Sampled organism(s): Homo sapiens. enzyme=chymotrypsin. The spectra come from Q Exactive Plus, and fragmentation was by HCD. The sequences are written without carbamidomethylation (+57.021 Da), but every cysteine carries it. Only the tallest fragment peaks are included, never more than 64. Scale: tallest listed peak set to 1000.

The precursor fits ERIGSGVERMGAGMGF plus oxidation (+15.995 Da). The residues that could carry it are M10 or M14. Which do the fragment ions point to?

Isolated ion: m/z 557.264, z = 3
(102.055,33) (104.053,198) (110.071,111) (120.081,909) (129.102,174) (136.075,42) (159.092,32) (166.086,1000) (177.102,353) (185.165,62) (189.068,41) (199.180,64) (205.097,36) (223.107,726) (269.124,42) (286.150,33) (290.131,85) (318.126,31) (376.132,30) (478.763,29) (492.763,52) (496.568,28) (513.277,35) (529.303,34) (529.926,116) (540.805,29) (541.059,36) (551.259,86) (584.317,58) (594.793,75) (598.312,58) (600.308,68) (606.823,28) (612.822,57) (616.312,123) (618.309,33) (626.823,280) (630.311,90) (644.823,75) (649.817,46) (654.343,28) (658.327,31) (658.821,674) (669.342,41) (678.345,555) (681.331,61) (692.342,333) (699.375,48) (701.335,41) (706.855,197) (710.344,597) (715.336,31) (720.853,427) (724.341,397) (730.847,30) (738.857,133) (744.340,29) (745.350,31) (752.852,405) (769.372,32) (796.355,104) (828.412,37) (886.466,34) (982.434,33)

The ions b(11)^2 at 594.793, b(12)^2 at 630.311 and b(13)^2 at 658.821 fit M10 and not M14. site: M10 | peptide: ERIGSGVERM[+15.9949]GAGMGF.

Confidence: very strong
Peak annotations: 166.086 = y(1); 223.107 = y(2); 286.150 = b(2); 600.308 = b(6); 699.375 = b(7); 828.412 = b(8); 492.763 = b(9)^2; 594.793 = b(11)^2; 630.311 = b(12)^2; 658.821 = b(13)^2; 724.341 = b(14)^2; 752.852 = b(15)^2; 205.097 = y(2)-18; 269.124 = b(2)-17; 649.817 = b(13)-18^2; 715.336 = b(14)-18^2; 744.340 = b(15)-17^2; 102.055 = a(1); 551.259 = prec-18^3; 189.068 = int GM; 104.053 = imm(M); 120.081 = imm(F)